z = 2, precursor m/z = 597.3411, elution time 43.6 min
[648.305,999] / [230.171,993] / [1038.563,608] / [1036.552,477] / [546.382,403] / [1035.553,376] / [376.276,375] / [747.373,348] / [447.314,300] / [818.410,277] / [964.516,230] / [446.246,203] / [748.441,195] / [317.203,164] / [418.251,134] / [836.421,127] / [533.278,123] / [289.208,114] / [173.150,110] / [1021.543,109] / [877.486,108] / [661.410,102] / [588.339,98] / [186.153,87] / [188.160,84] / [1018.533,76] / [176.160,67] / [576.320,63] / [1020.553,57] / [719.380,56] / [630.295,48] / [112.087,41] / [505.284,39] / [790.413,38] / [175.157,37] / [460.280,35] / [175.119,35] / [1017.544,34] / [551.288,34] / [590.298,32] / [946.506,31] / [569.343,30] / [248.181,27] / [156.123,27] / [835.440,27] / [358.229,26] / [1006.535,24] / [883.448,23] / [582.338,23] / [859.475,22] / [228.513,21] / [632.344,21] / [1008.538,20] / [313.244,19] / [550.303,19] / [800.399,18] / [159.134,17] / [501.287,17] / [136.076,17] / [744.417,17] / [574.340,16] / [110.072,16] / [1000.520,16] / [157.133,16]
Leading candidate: [+229.1629]-SESDVAK[+229.1629] [99%]
Modified residues: a TMT 6/10/11-plex tag on the N-terminus and a TMT 6/10/11-plex tag on K7
Precursor error: -2.4 ppm
Explained intensity: 62%
Precursor neutral mass: 1192.668 Da
Order taken from the database: none
Peak annotations: 376.276 = y1+; 447.314 = y2+; 546.382 = y3+; 661.410 = y4+; 748.441 = y5+; 877.486 = y6+; 317.203 = b1+; 446.246 = b2+; 533.278 = b3+; 648.305 = b4+; 747.373 = b5+; 818.410 = b6+; 859.475 = y6-H2O+; 630.295 = b4-H2O+; 800.399 = b6-H2O+; 289.208 = a1+; 418.251 = a2+; 505.284 = a3+; 719.380 = a5+; 790.413 = a6+; 588.339 = p-H2O++; 230.171 = tag ion

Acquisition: Taxon: Saccharomyces cerevisiae. Conditions of this sample: strain: BY4743 (diploid); material: isolated nuclei. Peptides were generated by digestion with trypsin. Instrument | Q Exactive.